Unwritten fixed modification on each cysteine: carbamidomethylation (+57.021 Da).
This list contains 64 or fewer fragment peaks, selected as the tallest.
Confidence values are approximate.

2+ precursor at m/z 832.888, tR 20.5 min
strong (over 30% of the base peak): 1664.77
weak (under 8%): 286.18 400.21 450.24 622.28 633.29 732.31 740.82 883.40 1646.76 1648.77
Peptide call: ALQSGTSHNFGDGFAR
Reliability: 0.90
Formula: C71H105N23O24; Bonds covered: 5 of 15; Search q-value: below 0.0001; Neutral mass: 1663.761 Da
Fragment annotation:
y6+: 622.28
y14++: 740.82
b4+: 400.21
y14-NH3++: 732.31
y4+: 450.24
y8+: 883.40
y12++: 633.29

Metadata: Peptides were produced with trypsin as the protease.